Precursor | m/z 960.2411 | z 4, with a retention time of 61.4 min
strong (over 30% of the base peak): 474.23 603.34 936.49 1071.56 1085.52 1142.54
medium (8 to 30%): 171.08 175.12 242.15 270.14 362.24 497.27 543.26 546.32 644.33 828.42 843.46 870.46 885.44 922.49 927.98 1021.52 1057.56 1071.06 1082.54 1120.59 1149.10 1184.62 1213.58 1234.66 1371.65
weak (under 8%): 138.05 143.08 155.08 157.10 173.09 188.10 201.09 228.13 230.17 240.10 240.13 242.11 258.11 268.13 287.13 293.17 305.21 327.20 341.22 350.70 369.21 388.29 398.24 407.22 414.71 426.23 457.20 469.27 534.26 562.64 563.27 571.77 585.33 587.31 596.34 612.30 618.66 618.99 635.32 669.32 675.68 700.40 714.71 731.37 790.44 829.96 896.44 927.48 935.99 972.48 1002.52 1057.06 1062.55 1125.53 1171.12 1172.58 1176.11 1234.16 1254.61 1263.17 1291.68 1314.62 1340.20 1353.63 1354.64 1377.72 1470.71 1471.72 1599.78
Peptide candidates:
1. [+304.2071]-GPSGPP[+15.9949]GPDGNK[+304.2071]GEP[+15.9949]GVVGAVGTAGP[+15.9949]SGPSGLP[+15.9949]GER (more likely than not)
Neutral mass: 3836.935 Da
Marked peaks:
b14++: 936.49
y12+: 1142.54
b4+: 603.34
y11+: 1085.52
y4+: 474.23
b17++ M+1: 1071.56
y8+: 828.42
b12++: 843.46
b17++: 1071.06
y15+: 1371.65
y9+: 885.44
b20++: 1184.62
b7+: 870.46
b18++: 1120.59
y13+: 1213.58
y11++: 543.26
b9+: 1082.54
b3+: 546.32
b1+: 362.24
internal-P[+15.9949]G: 171.08
internal-P[+15.9949]GV: 270.14
b21++ M+1: 1234.66
y1+: 175.12
b16++: 1021.52
b19++: 1149.10
internal-P[+15.9949]GVVGA: 497.27
y6+: 644.33
b14-NH3++: 927.98
y12++: 571.77
y10+: 972.48
y15-H2O+ M+1: 1354.64
y4-NH3+: 457.20
internal-P[+15.9949]GVVG: 426.23
internal-P[+15.9949]GVV: 369.21
y7+: 731.37
y14+: 1314.62
y15-H2O+: 1353.63
intact tag: 305.21
internal-VGA: 228.13
internal-TA: 173.09
b21++: 1234.16
internal-P[+15.9949]G-CO: 143.08
internal-GP: 155.08
b5+: 700.40
b20-NH3++: 1176.11
y8++: 414.71
b17-NH3++: 1062.55
internal-GV: 157.10
y16+ M+1: 1471.72
y16+: 1470.71
b4-H2O+: 585.33
internal-PSG: 242.11
internal-GP[+15.9949]S: 258.11
y2-NH3+: 287.13
internal-P[+15.9949]S: 201.09
internal-GPP[+15.9949]: 268.13
b24-NH3++: 1340.20
internal-VVGA: 327.20
internal-GP[+15.9949]S-H2O: 240.10
y11-H2O++: 534.26
y5+: 587.31

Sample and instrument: Source species: Homo sapiens. The proteins were cleaved with trypsin. Acquired on Orbitrap Exploris 480 with HCD.